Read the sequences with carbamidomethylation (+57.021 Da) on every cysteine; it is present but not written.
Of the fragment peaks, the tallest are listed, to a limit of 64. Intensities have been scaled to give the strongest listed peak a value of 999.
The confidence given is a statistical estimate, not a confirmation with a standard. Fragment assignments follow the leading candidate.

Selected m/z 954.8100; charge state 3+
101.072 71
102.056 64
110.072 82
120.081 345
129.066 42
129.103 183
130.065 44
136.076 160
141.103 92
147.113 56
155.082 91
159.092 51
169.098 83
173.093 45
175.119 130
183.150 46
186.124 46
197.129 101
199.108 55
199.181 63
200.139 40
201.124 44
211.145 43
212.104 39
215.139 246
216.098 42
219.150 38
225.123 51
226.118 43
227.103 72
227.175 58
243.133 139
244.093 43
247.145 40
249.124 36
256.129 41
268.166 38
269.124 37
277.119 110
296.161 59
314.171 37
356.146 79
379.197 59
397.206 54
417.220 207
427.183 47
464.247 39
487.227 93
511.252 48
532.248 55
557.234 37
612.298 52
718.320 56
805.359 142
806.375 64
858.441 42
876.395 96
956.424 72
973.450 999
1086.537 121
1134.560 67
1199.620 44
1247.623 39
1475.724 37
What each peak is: 175.119: y_1 +R, 417.220: y_3 +QN, 532.248: y_4 +D, 718.320: y_5 +W, 805.359: y_6 +S, 876.395: y_7 +A, 973.450: y_8 +P, 487.227: y_8 2+, 1086.537: y_9 +I, 1199.620: y_10 +I, 1475.724: y_12 +FE, 243.133: b_2 +EI, 314.171: b_3 +A, 956.424: y_8-NH3, 225.123: b_2-H2O, 296.161: b_3-H2O, 397.206: b_4-H2O, 511.252: b_5-H2O, 102.056: a_1, 215.139: a_2, 129.066: internal AG, 141.103: internal PA-CO, 155.082: internal AT-H2O, 169.098: internal PA, 173.093: internal AT, 183.150: internal IP-CO, 186.124: internal GK, 199.108: internal PE-CO, 199.181: internal II-CO, 211.145: internal IP, 212.104: internal NP, 216.098: internal TN, 219.150: internal FV-CO, 227.103: internal PE, 227.175: internal II, 244.093: internal DQ, 247.145: internal FV, 249.124: internal FE-CO, 256.129: internal PAS, 277.119: internal FE, 356.146: internal PEE, 427.183: internal PEEA, 557.234: internal PASWD, 612.298: internal PEEAGK, 101.072: imm. Q, 120.081: imm. F, 159.092: imm. W
Candidate: EIATNPEEAGKFVFEIIPASWDQNR at M+1
Conf.: strong
Next best: none in contention
Modified residues: none
Elemental formula: C129H193N33O41
Calculated mass: 2860.4032 Da
Taxon: Homo sapiens
Precursor neutral mass: 2861.408 Da (M+1 peak)
Order not fixed by the main ion series: E1-I2, T4-V13, F14-E15, Q23-N24

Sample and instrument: The analysed material came from Homo sapiens. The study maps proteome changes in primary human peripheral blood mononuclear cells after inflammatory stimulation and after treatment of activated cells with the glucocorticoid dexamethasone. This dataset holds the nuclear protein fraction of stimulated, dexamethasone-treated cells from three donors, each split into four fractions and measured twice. The proteins underwent trypsin digestion. Fragmented by HCD.